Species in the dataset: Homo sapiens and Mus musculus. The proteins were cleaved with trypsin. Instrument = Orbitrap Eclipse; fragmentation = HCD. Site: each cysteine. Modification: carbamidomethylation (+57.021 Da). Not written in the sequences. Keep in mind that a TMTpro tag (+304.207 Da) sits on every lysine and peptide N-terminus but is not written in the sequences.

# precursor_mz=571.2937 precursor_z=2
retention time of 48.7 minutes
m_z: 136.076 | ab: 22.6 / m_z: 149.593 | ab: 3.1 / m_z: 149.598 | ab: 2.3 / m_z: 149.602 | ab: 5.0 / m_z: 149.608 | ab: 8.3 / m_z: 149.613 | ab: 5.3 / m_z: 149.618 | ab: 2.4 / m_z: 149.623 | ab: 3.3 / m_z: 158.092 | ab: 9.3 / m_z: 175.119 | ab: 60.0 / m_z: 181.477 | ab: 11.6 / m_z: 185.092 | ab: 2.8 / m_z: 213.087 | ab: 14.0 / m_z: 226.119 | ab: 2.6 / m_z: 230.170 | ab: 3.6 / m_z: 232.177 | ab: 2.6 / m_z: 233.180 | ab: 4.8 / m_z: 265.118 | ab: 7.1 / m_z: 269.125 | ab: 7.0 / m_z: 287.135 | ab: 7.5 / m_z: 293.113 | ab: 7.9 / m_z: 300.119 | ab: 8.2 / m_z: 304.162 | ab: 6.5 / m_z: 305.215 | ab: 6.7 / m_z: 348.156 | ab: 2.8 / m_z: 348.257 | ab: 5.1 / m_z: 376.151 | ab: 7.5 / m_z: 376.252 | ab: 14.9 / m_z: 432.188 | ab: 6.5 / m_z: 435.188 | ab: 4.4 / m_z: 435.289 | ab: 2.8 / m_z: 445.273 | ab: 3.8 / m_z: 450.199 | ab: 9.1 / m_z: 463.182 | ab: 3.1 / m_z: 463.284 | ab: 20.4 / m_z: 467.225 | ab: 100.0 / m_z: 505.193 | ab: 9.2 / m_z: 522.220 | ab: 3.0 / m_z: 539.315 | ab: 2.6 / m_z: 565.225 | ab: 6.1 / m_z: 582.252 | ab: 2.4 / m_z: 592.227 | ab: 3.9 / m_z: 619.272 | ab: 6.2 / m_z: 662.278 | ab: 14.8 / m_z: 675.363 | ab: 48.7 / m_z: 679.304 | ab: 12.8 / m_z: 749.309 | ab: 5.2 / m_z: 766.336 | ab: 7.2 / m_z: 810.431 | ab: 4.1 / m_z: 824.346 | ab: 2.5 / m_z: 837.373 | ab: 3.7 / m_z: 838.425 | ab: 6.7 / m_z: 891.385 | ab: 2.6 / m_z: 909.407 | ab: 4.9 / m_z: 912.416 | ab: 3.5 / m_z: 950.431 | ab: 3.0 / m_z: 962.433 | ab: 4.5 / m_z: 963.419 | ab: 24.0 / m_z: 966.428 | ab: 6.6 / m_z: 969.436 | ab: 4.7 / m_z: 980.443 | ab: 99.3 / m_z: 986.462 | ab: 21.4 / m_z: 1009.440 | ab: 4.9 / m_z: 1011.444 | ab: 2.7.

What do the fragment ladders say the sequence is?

The neutral mass calculated from the precursor m/z 571.2937 and charge 2+ is 1140.573 Da.

With water plus a proton (19.018) as the starting point, the y ladder from the C-terminus reads:
y1 175.119: +156.101 = R
y2 304.162: +129.043 = E
y3 467.225: +163.063 = Y
y4 582.252: +115.027 = D
y5 679.304: +97.052 = P
y6 766.336: +87.032 = S
Remaining mass between the last y ion and MH+: 375.24 = A with the terminal +304.21

b series, reading in from the N-terminus, initial value a proton (1.007):
b1 376.252: +375.245 = A with the terminal +304.21
b2 463.284: +87.032 = S
b4 675.363: +212.079 = a gap that could be D + P
b5 838.425: +163.062 = Y
Interval from the last b ion to the full peptide (MH+ less H2O): 285.14 = a gap that could be E + R, or V + W

Sequence matched: ASPDYER (theoretical mass 1140.574 Da).

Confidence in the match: 0.99
Peak annotations: y1 +R at 175.119, y2 +E at 304.162, y3 +Y at 467.225, y4 +D at 582.252, y5 +P at 679.304, y6 +S at 766.336, b1 +A at 376.252, b2 +S at 463.284, b4 +PD at 675.363, b5 +Y at 838.425, y1-NH3 at 158.092, y2-NH3 at 287.135, y3-NH3 at 450.199, y4-NH3 at 565.225, y5-NH3 at 662.278, y6-NH3 at 749.309, b2-H2O at 445.273, a1 at 348.257, a2 at 435.289, a5 at 810.431, int. SP at 185.092, int. PD at 213.087, int. YE-CO at 265.118, int. YE at 293.113, int. SPD at 300.119, int. PDY at 376.151, int. SPDY at 463.182, int. PDYE at 505.193, immonium Y at 136.076, whole tag at 305.215